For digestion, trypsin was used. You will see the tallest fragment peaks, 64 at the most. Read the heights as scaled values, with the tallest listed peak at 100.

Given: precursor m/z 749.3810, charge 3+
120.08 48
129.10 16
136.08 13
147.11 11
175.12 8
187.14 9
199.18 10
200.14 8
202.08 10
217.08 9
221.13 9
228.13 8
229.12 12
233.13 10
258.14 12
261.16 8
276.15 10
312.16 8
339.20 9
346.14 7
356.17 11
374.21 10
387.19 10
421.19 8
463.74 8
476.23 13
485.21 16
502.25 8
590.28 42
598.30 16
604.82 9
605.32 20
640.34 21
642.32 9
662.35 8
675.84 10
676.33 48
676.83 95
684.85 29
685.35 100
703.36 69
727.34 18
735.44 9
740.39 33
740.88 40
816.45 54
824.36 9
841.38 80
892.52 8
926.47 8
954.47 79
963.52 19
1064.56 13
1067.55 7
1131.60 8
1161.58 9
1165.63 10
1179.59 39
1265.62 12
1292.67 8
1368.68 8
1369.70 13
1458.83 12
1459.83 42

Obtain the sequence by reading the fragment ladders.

A precursor at m/z 749.3810 with charge 3+ means a neutral mass of 2245.121 Da.

y ladder from the C-terminus, baseline water + proton = 19.018:
y1 147.11: +128.09 = K
y2 276.15: +129.04 = E
y4 476.23: +200.08 = tentatively A + E, order unknown
y5 590.28: +114.05 = N
y6 703.36: +113.08 = L/I
y7 816.45: +113.09 = L/I
y8 963.52: +147.07 = F
y9 1064.56: +101.04 = T
y10 1179.59: +115.03 = D
y11 1292.67: +113.08 = L/I
The gap from the last y ion to the whole peptide (MH+) is 953.46, which corresponds to an open gap

With a proton (1.007) as the starting point, the b ladder from the N-terminus reads:
b(n) 356.17: +355.16 = an open gap
b(n) 485.21: +129.04 = E
b(n) 598.30: +113.09 = L/I
b(n) 727.34: +129.04 = E
b(n) 841.38: +114.04 = N
b(n) 954.47: +113.09 = L/I
b(n) 1067.55: +113.08 = L/I

Sequence with mass gaps: (355.16 Da)ELENLLDTFLLN(200.08 Da)EK. I and L are not distinguished.

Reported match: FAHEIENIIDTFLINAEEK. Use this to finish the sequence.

FAH accounts for the 355.16 gap (calc. 355.164).
AE accounts for the 200.08 gap (calc. 200.080).
Its calculated mass is 2245.127 Da, and the precursor gives 2245.121.

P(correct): 99%
What each peak is:
- imm(F), 120.08
- y1-H2O+, 129.10
- y1+, 147.11
- int NI-CO, 200.14
- int DT, 217.08
- int NI, 228.13
- int ID, 229.12
- y2-H2O+, 258.14
- y2+, 276.15
- b3+, 356.17
- y3-H2O+, 387.19
- b7++, 421.19
- y4+, 476.23
- b4+, 485.21
- y5+, 590.28
- b5+, 598.30
- b11++, 642.32
- y6-H2O+, 685.35
- y6+, 703.36
- b6+, 727.34
- y7+, 816.45
- b7-NH3+, 824.36
- b7+, 841.38
- a8+, 926.47
- b8+, 954.47
- y8+, 963.52
- y9+, 1064.56
- b9+, 1067.55
- y10-H2O+, 1161.58
- y10+, 1179.59
- b11-H2O+, 1265.62
- y11+, 1292.67